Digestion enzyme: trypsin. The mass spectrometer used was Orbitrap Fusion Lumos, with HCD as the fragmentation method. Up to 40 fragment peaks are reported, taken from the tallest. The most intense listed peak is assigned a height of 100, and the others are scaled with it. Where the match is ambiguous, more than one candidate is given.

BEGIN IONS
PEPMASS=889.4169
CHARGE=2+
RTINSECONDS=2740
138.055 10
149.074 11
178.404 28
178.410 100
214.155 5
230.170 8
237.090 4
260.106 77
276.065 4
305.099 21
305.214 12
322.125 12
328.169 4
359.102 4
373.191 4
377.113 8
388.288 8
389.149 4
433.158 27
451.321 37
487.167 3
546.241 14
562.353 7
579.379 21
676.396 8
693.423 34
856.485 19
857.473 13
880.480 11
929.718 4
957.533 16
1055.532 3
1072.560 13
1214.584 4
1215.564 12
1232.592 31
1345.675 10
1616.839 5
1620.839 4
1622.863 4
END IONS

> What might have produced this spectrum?
1) [+42.0106]-MMQIC[+57.0215]DTYNQK[+304.2071] (prob. 99%)

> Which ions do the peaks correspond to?
260.106 internal-MQ, 276.065 internal-C[+57.0215]D, 305.099 b2, 305.214 cleaved tag, 359.102 internal-C[+57.0215]DT-H2O, 373.191 internal-MQI, 377.113 internal-C[+57.0215]DT, 389.149 internal-IC[+57.0215]D, 433.158 b3, 451.321 y1, 546.241 b4, 562.353 y2-NH3, 579.379 y2, 676.396 y3-NH3, 693.423 y3, 856.485 y4, 957.533 y5, 1055.532 y6-NH3, 1072.560 y6, 1214.584 y7-H2O, 1215.564 y7-NH3, 1232.592 y7, 1345.675 y8